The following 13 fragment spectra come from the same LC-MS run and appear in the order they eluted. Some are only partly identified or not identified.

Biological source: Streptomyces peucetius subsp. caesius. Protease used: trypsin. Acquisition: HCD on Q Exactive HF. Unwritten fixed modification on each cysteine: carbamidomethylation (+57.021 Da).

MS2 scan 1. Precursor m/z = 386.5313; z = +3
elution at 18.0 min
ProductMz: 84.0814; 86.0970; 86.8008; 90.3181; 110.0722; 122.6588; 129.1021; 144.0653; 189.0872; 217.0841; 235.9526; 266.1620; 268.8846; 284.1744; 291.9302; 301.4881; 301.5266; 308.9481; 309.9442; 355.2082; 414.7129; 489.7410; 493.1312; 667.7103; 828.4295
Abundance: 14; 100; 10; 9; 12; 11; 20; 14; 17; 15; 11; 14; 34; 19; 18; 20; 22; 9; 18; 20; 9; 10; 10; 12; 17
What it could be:
1. IDTDGTTVAHK (low)
Fragment assignments: 84.0814 -> immonium K-17 | 86.0970 -> immonium L/I | 110.0722 -> immonium H | 129.1021 -> y1-18 | 266.1620 -> y2-18 | 284.1744 -> y2 | 355.2082 -> y3 | 414.7129 -> y8(2+) | 828.4295 -> y8

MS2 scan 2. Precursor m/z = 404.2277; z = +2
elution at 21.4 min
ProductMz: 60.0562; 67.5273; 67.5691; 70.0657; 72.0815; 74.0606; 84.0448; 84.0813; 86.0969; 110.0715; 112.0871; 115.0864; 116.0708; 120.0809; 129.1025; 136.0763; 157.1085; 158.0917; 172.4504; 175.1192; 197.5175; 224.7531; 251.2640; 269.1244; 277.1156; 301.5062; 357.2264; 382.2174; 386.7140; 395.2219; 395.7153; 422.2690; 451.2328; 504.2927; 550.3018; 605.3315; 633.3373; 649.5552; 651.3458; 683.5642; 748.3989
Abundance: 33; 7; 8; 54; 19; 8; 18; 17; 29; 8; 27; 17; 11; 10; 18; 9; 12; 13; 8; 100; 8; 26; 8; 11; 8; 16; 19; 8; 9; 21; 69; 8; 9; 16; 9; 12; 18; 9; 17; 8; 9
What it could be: unassigned

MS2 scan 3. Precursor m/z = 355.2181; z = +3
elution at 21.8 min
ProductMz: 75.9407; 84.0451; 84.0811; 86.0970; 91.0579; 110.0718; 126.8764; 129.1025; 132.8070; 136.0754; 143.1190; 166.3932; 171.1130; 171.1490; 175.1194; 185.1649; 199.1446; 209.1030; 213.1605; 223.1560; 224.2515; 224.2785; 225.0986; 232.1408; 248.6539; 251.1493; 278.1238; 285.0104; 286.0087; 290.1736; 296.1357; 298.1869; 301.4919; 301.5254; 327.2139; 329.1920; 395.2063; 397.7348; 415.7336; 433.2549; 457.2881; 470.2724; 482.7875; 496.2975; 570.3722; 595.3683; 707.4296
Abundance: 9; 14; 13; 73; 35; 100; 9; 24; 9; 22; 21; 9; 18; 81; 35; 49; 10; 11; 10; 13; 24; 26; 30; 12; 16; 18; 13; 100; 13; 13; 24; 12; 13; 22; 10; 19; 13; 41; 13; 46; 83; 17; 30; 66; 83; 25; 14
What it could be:
1. TRLKAVYGR (low)
Fragment assignments: 84.0811 -> immonium K-17 | 86.0970 -> immonium L/I | 136.0754 -> immonium Y | 175.1194 -> y1 | 232.1408 -> y2 | 395.2063 -> y3 | 570.3722 -> b5

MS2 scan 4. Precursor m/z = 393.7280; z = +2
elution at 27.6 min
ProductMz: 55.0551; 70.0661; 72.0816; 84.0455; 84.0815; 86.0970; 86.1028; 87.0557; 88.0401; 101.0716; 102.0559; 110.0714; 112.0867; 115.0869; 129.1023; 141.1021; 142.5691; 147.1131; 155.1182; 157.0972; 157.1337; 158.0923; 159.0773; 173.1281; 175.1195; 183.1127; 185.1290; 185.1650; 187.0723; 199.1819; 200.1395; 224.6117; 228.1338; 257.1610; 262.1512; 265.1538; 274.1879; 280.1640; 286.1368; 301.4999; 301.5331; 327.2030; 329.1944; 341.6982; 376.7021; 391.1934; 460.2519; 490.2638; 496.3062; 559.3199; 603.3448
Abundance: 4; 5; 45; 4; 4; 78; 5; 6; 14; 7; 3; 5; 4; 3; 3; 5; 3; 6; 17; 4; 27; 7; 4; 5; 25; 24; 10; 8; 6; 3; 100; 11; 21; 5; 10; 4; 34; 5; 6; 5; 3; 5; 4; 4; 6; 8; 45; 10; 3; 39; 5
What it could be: unknown

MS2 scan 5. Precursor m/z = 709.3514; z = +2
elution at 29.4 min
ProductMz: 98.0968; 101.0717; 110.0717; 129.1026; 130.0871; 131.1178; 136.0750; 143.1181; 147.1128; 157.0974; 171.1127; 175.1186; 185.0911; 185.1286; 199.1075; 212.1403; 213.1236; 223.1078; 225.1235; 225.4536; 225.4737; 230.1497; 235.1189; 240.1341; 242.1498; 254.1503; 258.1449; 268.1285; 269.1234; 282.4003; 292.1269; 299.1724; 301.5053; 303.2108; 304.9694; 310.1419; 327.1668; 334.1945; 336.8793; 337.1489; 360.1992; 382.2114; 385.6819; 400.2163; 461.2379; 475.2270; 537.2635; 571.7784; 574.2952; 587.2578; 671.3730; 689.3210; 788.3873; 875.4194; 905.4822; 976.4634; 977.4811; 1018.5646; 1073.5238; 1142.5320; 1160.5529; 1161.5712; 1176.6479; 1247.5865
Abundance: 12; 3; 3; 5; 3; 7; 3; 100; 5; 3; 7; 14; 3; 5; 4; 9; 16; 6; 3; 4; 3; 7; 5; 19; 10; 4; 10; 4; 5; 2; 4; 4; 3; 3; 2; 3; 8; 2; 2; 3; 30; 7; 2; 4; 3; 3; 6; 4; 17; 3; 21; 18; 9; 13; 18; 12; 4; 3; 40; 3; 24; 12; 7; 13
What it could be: no peptide assigned
Part of the spectrum fits: IQGTIPHPIQGEK (2+), giving 147.1128 -> y1 | 242.1498 -> b2 | 299.1724 -> b3 | 400.2163 -> b4 | 461.2379 -> y4 | 671.3730 -> y6 | 905.4822 -> y8 | 1018.5646 -> y9

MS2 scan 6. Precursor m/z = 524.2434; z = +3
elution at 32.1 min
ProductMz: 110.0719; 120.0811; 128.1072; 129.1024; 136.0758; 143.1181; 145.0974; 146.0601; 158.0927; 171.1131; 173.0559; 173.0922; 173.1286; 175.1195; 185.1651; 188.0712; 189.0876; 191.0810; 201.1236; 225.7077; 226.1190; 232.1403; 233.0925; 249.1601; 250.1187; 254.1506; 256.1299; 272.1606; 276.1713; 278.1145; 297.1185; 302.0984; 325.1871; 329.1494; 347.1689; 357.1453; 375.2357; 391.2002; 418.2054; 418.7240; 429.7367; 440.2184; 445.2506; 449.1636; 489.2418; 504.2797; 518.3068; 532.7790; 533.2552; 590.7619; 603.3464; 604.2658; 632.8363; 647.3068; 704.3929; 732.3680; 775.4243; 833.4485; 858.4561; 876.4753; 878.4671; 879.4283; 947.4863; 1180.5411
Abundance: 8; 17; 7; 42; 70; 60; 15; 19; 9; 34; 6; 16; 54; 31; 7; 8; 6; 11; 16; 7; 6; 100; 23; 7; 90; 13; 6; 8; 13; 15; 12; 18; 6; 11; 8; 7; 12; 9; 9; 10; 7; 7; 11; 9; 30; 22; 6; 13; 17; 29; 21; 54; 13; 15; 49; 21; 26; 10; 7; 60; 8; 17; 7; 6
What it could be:
1. YGGLDYAPSADQASR (very low)
Fragment assignments: 136.0758 -> immonium Y | 158.0927 -> y1-17 | 175.1195 -> y1 | 250.1187 -> a3 | 256.1299 -> internal APS | 278.1145 -> b3 | 391.2002 -> b4 | 533.2552 -> y10(2+) | 590.7619 -> y11(2+) | 647.3068 -> y6 | 1180.5411 -> y11

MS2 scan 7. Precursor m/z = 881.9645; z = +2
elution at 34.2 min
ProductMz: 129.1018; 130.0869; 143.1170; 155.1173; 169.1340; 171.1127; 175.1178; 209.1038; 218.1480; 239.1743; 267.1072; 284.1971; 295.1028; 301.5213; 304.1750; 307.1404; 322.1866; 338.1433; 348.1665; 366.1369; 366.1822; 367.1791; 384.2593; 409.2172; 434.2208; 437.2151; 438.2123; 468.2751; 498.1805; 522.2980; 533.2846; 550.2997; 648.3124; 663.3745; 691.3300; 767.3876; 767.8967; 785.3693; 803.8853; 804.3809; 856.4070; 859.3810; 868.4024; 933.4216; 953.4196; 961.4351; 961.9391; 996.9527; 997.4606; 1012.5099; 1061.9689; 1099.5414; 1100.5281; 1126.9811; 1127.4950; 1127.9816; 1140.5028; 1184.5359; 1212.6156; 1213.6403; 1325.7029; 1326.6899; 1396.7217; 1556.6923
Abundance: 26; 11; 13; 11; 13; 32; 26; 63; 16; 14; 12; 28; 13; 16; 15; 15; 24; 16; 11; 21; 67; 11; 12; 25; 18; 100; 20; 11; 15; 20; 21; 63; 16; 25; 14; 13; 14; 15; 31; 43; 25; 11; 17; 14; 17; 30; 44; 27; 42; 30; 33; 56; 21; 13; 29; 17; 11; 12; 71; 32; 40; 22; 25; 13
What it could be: no reliable match

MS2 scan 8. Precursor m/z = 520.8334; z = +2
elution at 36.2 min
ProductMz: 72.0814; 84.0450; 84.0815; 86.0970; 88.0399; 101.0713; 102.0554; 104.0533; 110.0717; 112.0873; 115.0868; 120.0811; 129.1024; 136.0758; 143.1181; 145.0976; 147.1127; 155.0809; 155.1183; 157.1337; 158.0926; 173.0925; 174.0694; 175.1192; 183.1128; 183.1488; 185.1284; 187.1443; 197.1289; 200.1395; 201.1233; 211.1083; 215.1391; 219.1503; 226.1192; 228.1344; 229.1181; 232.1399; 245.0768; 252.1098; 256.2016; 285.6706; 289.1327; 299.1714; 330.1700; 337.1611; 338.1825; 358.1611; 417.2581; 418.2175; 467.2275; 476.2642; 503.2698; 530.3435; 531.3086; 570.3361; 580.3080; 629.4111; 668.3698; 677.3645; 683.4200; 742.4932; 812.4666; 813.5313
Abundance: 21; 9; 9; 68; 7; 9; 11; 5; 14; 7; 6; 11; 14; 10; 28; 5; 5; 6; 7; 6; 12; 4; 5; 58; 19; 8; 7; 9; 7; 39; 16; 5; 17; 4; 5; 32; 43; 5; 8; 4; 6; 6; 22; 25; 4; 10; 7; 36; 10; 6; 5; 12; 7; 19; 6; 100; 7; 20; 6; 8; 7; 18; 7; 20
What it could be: no peptide assigned

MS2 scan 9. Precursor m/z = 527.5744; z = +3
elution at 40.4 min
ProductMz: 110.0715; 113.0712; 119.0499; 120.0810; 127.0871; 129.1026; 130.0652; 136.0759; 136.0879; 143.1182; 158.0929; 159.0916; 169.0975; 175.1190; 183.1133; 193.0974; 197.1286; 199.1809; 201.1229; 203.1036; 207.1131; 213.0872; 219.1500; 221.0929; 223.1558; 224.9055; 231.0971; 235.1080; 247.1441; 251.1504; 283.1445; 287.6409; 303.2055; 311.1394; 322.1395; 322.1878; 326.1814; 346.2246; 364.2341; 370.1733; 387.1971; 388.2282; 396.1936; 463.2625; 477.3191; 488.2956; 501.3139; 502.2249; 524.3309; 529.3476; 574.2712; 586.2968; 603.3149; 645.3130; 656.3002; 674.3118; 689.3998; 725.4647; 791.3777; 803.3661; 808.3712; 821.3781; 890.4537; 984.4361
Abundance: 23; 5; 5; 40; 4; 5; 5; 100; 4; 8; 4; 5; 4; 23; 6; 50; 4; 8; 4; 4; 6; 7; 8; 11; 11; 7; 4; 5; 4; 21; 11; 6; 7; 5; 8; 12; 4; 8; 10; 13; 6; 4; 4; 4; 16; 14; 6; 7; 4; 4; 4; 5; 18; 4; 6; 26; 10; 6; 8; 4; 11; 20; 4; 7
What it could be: not identified
Part of the spectrum fits: HLIIPDVGMDGQKR (3+), giving 175.1190 -> y1 | 251.1504 -> b2 | 364.2341 -> b3 | 477.3191 -> b4 | 488.2956 -> y4 | 689.3998 -> b6 | 791.3777 -> y7 | 890.4537 -> y8

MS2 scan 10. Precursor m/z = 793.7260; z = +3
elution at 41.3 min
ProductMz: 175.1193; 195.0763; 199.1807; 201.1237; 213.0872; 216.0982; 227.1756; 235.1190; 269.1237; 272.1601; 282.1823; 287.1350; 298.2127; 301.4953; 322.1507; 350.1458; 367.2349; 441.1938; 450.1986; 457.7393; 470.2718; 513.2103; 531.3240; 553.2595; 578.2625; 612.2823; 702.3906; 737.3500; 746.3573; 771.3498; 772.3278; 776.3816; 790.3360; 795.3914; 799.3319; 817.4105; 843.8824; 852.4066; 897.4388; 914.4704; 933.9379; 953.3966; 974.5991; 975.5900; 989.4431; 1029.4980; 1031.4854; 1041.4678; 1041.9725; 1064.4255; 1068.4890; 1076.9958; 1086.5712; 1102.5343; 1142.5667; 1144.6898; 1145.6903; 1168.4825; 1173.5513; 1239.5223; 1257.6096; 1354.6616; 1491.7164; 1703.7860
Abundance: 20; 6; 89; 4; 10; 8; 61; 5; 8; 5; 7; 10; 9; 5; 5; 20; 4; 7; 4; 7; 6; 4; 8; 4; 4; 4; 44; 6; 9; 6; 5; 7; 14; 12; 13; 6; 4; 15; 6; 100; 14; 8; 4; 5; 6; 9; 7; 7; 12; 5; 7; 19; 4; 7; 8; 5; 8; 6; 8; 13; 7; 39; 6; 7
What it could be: unidentified

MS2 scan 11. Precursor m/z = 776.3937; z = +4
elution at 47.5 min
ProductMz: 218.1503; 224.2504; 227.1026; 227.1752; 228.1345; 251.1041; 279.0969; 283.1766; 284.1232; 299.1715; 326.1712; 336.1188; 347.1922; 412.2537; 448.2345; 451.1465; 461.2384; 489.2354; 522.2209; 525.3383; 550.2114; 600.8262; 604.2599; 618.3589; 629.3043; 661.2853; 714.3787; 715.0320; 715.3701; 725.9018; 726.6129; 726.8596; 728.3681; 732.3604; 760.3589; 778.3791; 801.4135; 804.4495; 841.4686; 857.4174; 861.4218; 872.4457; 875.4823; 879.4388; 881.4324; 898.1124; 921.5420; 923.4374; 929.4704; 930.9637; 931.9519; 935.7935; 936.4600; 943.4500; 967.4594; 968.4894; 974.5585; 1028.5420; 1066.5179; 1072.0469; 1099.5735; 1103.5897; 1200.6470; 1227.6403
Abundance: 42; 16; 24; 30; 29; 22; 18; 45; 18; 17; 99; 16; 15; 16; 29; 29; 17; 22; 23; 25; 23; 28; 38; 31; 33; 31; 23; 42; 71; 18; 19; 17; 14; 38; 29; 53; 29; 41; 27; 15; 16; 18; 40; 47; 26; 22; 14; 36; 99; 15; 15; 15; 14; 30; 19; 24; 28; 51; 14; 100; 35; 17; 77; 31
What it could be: no confident match
Part of the spectrum fits: LLVGAAVGASPEALER (2+), giving 227.1752 -> b2 | 525.3383 -> b6 | 714.3787 -> y6 | 801.4135 -> y7 | 872.4457 -> y8 | 929.4704 -> y9 | 1028.5420 -> y10 | 1099.5735 -> y11 | 1227.6403 -> y13

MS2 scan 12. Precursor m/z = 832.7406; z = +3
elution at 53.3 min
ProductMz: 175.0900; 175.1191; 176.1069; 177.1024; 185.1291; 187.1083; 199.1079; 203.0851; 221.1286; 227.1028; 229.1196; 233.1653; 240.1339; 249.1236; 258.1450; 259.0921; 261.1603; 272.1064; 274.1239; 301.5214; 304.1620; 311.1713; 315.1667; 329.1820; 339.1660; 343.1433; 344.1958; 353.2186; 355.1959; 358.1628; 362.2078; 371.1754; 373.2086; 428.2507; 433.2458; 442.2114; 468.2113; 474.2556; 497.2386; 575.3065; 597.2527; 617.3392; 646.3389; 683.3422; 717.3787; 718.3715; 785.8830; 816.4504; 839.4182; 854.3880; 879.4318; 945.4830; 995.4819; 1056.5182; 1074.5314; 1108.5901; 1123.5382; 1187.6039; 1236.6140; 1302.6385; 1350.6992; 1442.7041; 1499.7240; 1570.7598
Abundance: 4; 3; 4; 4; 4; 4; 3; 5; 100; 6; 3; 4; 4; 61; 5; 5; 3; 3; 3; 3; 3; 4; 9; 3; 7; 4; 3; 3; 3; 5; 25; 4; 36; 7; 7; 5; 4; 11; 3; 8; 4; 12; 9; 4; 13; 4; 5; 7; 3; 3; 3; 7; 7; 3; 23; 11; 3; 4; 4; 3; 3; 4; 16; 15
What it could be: not identified

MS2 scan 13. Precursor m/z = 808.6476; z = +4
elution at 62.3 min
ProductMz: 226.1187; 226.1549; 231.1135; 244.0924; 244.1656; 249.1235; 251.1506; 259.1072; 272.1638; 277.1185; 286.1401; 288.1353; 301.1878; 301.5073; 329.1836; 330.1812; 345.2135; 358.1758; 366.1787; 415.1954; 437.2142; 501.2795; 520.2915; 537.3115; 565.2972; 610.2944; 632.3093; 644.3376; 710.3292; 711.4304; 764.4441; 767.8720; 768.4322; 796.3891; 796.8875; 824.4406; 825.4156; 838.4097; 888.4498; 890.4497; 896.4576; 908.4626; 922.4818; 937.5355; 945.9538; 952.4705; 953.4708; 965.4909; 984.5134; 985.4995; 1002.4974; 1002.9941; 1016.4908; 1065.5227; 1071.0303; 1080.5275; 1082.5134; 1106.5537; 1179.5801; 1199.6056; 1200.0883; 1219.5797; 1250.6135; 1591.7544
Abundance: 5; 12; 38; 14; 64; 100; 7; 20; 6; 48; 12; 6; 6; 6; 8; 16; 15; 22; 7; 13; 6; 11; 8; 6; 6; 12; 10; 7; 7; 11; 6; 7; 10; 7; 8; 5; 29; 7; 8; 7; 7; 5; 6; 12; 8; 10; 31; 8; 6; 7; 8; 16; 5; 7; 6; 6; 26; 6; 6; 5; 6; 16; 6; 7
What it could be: no confident match